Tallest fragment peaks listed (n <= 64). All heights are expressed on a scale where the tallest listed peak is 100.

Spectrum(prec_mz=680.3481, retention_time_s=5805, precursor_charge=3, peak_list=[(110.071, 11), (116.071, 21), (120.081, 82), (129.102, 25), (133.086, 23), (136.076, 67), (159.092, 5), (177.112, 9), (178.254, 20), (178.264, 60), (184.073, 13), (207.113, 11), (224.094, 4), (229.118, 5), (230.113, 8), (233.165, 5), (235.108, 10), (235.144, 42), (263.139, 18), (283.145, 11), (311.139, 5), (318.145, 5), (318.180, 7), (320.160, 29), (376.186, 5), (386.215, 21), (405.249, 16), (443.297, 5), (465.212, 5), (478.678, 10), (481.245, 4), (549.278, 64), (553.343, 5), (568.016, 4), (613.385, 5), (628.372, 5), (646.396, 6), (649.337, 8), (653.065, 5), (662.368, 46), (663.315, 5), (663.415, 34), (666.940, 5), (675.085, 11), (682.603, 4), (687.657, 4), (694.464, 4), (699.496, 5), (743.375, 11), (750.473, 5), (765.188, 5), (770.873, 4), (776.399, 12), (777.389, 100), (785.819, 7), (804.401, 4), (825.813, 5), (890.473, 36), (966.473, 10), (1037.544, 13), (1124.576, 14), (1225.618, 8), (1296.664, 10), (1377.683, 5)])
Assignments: y1 at 116.071 | immonium F at 120.081 | immonium Y at 136.076 | internal-YA-CO at 207.113 | internal-LD at 229.118 | y2 at 230.113 | internal-YA at 235.108 | a2 at 235.144 | b2 at 263.139 | internal-FY-CO at 283.145 | internal-FY at 311.139 | internal-GIF at 318.180 | b3 at 320.160 | internal-FLD at 376.186 | y3 at 386.215 | internal-YGIF at 481.245 | y4 at 549.278 | y5 at 662.368 | b6 at 743.375 | y6 at 777.389 | y7 at 890.473 | y8 at 1037.544 | y9 at 1124.576 | y10 at 1225.618 | y11 at 1296.664 | b12 at 1377.683
First choice: VYGIFYATSFLDLYRNP
Estimated probability: 99%
Lower-ranked matches: none close
Modifications: none; Elemental formula: C99H139N21O26; Calculated monoisotopic mass: 2038.0200 Da; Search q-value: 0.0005; Source protein: Sortilin-related receptor (SORL1, Q92673); Residues: 1869-1885; Species: Homo sapiens; Order taken from the database: V1-Y2, I4-Y6

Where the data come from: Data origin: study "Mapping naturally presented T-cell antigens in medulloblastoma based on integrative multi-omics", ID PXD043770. Origin (species): Homo sapiens. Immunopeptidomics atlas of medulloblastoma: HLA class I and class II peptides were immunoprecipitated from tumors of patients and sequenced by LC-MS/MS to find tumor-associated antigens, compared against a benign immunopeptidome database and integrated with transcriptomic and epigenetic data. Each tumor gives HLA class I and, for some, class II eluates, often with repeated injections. The peptides were analyzed without enzymatic digestion. How were the spectra acquired? On Orbitrap Fusion Lumos, using HCD.